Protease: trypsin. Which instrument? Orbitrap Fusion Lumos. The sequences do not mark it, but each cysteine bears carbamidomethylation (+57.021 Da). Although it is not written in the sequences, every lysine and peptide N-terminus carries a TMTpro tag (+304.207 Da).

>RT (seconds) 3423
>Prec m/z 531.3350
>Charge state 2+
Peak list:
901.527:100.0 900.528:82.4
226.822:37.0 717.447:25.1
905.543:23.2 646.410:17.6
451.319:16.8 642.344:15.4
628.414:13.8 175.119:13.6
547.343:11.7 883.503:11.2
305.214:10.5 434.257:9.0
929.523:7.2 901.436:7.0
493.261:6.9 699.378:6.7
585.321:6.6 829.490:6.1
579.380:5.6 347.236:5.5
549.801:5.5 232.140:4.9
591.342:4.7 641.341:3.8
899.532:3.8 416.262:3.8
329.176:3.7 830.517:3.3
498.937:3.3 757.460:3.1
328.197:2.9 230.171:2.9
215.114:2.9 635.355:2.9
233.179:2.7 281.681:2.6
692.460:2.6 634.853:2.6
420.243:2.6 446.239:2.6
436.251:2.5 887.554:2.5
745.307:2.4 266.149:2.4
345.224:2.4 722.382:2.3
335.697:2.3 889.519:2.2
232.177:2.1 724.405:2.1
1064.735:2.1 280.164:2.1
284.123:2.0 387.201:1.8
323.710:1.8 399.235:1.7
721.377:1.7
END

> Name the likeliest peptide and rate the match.
1) ELVAIGR (0.99)

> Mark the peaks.
717.447: b4, 646.410: b3, 628.414: y6, 175.119: y1, 547.343: b2, 305.214: whole tag, 434.257: b1, 232.140: y2, 416.262: y4, 328.197: y3-NH3, 215.114: y2-NH3, 887.554: b6, 345.224: y3, 399.235: y4-NH3

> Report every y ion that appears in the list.
y1, y2, y3, y4 and y6.

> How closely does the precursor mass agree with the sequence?
Expected m/z 531.3355; deviation -1.0 ppm.

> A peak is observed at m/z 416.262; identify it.
Identity of m/z 416.262: y4 - the last 4 residues (AIGR), charge 1+.